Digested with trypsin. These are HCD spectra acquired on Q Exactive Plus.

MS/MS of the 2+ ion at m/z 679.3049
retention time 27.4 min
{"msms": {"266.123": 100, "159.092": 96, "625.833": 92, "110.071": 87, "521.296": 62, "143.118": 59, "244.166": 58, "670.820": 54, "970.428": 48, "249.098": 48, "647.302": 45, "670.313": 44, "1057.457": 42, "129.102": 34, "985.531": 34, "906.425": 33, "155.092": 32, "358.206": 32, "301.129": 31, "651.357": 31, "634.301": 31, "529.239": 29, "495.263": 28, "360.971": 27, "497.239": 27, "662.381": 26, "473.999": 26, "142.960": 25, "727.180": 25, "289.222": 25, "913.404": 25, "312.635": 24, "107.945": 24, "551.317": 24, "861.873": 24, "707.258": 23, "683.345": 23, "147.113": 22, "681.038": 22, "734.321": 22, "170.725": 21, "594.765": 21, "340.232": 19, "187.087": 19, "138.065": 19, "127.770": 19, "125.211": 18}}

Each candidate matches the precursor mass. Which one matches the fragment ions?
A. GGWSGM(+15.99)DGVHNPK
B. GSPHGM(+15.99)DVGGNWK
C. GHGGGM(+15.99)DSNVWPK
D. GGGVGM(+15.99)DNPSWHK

Answer: A (GGWSGM(+15.99)DGVHNPK). b and y ions with a match: 11 for A, 1 for B, 2 for C and 1 for D.

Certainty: 0.99
Fragment matches: 110.07 [imm(H)]; 129.10 [y(1)-H2O]; 147.11 [y(1)]; 159.09 [imm(W)]; 244.17 [y(2)]; 301.13 [b(3)]; 358.21 [y(3)]; 495.26 [y(4)]; 497.24 [y(10)-CH4SO²⁺]; 529.24 [y(10)²⁺]; 647.30 [precursor-CH4SO²⁺]; 651.36 [y(6)]; 707.26 [b(7)]; 913.40 [y(8)]; 970.43 [y(9)]; 1057.46 [y(10)]